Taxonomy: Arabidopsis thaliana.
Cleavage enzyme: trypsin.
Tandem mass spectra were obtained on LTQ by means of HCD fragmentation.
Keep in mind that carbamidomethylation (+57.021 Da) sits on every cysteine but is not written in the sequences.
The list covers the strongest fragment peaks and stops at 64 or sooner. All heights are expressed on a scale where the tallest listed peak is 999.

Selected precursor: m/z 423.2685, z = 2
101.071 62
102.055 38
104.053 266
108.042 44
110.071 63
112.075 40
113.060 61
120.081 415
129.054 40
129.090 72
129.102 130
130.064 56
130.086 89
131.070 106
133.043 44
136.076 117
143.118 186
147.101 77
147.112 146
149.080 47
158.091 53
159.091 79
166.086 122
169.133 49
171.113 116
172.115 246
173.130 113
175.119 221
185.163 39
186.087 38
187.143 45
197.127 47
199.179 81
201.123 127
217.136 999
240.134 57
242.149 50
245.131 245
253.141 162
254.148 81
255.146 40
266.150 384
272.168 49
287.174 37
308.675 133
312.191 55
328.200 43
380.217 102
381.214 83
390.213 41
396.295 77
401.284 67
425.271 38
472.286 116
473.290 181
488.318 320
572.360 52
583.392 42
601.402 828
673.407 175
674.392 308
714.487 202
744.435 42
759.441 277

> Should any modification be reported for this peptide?
No reportable modification.

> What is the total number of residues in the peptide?
The peptide has 7 residues.

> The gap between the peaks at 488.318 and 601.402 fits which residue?
The spacing of 113.084 matches leucine or isoleucine (L/I), whose residue mass is 113.084.

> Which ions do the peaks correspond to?
| m/z | ion |
|---|---|
| 175.119 | y1 +R |
| 401.284 | y3 +LL |
| 488.318 | y4 +S |
| 601.402 | y5 +L |
| 714.487 | y6 +L |
| 245.131 | b2 +ML |
| 158.091 | y1-NH3 |
| 583.392 | y5-H2O |
| 217.136 | a2 |
| 104.053 | immonium M |

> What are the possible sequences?
MLLSLLR
Conf.: fairly confident
Other contenders: nothing close

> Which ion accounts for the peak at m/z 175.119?
At m/z 175.119: y1, corresponding to the last residue (R), charge 1+.